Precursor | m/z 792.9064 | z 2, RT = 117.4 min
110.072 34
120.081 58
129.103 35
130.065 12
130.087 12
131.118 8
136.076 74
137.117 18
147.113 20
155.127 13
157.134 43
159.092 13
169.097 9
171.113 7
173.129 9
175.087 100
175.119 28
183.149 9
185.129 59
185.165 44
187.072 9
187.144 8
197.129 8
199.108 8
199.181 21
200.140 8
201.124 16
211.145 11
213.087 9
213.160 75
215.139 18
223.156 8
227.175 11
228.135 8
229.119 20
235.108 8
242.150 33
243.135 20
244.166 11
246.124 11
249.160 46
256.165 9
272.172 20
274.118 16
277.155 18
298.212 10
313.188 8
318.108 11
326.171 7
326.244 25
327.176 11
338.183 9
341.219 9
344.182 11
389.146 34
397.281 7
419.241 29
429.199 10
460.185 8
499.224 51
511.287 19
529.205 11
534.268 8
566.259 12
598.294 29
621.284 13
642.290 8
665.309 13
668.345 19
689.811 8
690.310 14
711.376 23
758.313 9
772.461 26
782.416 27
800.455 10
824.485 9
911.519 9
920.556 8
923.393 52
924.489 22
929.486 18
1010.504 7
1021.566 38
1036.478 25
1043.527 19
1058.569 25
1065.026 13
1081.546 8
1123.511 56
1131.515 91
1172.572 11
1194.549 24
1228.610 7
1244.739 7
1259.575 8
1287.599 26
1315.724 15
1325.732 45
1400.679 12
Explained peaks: 120.081 = F immonium, 137.117 = y1-H2O+, 155.127 = y1+, 157.134 = a2+, 185.129 = b2+, 298.212 = b3+, 327.176 = y3+, 499.224 = y5+, 598.294 = y6+, 711.376 = y7+, 782.416 = y8+, 929.486 = y9+, 1043.527 = y10+, 1172.572 = y11+, 1287.599 = y12+, 1400.679 = y13+
Best hit: ALLDENFALVGDDGK(+8.01) - firm
Mods: a heavy SILAC label on K15
Precursor error: +3.8 ppm
Intensity explained: 21%
Backbone bonds with an ion: 11 of 14
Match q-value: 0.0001
Precursor neutral mass: 1583.798 Da
Order not fixed by the main ion series: A1-L2, G11-D12, D13-G14

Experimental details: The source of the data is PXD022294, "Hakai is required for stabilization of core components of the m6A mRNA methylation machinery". The sample comes from Drosophila melanogaster. The proteins underwent trypsin digestion. Note that the data were acquired on Q Exactive Plus with HCD fragmentation.